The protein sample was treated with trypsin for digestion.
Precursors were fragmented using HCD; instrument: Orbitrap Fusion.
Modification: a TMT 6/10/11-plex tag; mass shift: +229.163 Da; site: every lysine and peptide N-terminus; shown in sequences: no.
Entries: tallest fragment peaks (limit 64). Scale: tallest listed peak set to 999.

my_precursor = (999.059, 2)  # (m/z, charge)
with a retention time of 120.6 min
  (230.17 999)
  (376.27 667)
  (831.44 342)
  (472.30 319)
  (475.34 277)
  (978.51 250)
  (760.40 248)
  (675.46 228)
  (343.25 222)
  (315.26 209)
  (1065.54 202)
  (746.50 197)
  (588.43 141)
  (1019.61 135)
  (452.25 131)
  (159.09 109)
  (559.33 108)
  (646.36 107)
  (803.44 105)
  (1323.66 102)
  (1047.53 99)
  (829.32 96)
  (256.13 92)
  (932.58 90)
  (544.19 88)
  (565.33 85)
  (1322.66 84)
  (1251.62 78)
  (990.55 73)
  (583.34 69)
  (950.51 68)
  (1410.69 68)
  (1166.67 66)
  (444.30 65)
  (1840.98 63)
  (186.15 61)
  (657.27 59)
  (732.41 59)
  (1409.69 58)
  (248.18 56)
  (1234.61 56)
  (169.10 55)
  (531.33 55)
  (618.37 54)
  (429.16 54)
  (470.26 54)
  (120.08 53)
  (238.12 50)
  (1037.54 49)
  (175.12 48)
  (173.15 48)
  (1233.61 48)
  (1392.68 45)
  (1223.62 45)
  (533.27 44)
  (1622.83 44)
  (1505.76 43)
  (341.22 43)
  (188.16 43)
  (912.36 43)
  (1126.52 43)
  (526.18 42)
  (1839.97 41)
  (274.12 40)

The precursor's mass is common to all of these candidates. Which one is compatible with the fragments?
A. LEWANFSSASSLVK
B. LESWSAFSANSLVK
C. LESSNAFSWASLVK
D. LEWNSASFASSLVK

C, that is, LESSNAFSWASLVK.

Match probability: 99%
Fragment matches: 230.17: intact tag, 376.27: y1, 831.44: b6, 472.30: b2, 475.34: y2, 978.51: b7, 760.40: b5, 675.46: y4, 343.25: b1, 315.26: a1, 1065.54: b8, 746.50: y5, 588.43: y3, 1019.61: y7, 159.09: imm W, 559.33: b3, 646.36: b4, 803.44: a6, 1323.66: b10 M+1, 1047.53: b8-H2O, 932.58: y6, 1322.66: b10, 1251.62: b9, 990.55: p-NH3²⁺, 950.51: a7, 1410.69: b11 M+1, 1166.67: y8, 444.30: a2, 732.41: a5, 1409.69: b11, 1234.61: b9-H2O M+1, 531.33: a3, 618.37: a4, 120.08: imm F, 1037.54: a8, 1233.61: b9-H2O, 1223.62: a9, 274.12: internal SW